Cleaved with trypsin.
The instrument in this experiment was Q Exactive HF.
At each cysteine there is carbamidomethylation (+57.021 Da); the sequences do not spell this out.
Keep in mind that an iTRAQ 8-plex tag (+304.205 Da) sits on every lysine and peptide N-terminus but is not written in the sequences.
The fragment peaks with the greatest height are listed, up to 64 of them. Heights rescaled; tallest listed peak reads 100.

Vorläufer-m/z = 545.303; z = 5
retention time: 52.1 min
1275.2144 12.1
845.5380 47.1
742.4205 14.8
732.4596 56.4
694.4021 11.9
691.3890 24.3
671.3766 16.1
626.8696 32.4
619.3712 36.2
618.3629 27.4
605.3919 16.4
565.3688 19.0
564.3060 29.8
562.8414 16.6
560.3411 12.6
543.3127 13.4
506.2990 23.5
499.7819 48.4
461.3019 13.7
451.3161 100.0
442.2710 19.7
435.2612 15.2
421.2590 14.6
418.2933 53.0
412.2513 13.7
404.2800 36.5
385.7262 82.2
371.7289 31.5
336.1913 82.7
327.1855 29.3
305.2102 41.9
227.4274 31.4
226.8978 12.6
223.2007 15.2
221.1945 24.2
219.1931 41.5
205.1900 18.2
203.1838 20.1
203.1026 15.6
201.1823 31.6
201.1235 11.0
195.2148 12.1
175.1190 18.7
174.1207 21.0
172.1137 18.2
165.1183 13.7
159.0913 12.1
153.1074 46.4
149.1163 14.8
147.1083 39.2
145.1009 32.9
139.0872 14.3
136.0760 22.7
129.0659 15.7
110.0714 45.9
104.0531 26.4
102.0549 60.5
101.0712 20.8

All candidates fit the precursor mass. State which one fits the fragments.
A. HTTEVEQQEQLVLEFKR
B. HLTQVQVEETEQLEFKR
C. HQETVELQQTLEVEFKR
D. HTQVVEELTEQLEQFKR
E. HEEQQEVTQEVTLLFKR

HTQVVEELTEQLEQFKR, option D. A count of matched b and y ions gives 3 for A, 5 for B, 2 for C, 12 for D and 2 for E.

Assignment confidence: 0.99
Ion assignments: {"imm. Q": 101.07, "imm. E": 102.05, "imm. H": 110.07, "y1": 175.12, "intact tag": 305.21, "b3-H2O(2+)": 327.19, "b3(2+)": 336.19, "b4(2+)": 385.73, "b5(2+)": 435.26, "b1": 442.27, "b6(2+)": 499.78, "y5(2+)": 506.30, "y6(2+)": 562.84, "b7(2+)": 564.31, "y7(2+)": 626.87, "b3": 671.38, "y8(2+)": 691.39}